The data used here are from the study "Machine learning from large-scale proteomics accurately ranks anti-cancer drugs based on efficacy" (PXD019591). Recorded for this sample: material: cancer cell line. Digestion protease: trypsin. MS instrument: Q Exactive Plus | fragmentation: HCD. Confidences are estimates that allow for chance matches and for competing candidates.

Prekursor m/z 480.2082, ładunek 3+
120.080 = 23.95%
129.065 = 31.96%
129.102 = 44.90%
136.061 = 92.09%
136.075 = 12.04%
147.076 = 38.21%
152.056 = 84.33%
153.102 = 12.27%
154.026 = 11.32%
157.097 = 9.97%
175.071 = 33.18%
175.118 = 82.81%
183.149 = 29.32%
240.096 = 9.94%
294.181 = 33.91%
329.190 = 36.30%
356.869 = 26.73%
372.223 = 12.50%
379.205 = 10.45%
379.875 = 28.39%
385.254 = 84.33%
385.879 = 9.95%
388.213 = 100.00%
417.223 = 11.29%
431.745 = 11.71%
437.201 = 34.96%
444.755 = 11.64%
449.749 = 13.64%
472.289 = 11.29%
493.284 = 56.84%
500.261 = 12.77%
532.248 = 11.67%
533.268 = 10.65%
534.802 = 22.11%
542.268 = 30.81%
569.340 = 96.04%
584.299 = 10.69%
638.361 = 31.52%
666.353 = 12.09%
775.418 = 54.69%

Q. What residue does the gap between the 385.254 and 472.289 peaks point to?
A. Observed 87.035, residue mass 87.032, matched to serine (S).

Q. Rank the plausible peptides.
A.
#1 SST(ph)PLHS(ph)PSPIR (very likely, 90%)
#2 S(ph)STPLHS(ph)PSPIR (long shot, 5%)

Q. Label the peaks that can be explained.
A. y1+ at 175.118, y3+ at 385.254, y4+ at 472.289, y5+ at 569.340, y7++ at 437.201, y9++ at 542.268, b2+ at 175.071, y6-H3PO4+ at 638.361, y7-H3PO4+ at 775.418, y7-H3PO4++ at 388.213, y8-H3PO4++ at 444.755, y9-H3PO4++ at 493.284, y9-H2O++ at 533.268, a2+ at 147.076

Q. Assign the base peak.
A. What appears at m/z 388.213 is y7-H3PO4++, namely the last 7 residues (HSPSPIR), charge 2+ after loss of phosphoric acid.

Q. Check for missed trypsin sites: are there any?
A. None.

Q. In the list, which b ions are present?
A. b2.